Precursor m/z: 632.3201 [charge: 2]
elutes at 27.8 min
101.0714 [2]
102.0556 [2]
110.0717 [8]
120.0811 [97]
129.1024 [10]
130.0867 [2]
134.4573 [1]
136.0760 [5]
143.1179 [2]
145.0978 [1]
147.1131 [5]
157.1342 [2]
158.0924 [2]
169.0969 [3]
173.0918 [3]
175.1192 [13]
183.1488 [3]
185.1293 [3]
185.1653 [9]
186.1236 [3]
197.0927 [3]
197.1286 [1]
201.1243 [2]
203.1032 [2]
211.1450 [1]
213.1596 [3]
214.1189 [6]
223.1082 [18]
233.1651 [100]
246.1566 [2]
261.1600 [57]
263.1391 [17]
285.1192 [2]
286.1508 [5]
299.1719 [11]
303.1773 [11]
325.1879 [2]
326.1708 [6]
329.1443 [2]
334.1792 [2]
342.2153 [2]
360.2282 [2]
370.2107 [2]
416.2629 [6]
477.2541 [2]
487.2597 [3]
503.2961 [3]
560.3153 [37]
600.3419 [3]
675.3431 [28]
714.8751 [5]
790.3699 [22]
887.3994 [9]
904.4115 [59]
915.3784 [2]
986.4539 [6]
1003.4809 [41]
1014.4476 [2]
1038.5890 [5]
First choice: FLVNDDGSLGAR (0.99)
Modified residues: none
Calculated mass: 1262.6255 Da
Precursor mass error: +0.1 ppm
Intensity explained: 78%
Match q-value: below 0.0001
Neutral mass: 1262.626 Da
Assignments: 120.0811: F immonium; 158.0924: y1-NH3; 175.1192: y1; 185.1653: LV-CO internal; 186.1236: VN-CO internal; 201.1243: SL internal; 213.1596: LV internal; 214.1189: VN internal; 233.1651: a2; 246.1566: y2; 261.1600: b2; 286.1508: y3-NH3; 303.1773: y3; 329.1443: VND internal; 342.2153: b3-H2O; 360.2282: b3; 416.2629: y4; 503.2961: y5; 560.3153: y6; 675.3431: y7; 790.3699: y8; 904.4115: y9; 986.4539: y10-NH3; 1003.4809: y10

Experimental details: For digestion, trypsin was used. Run on Q Exactive.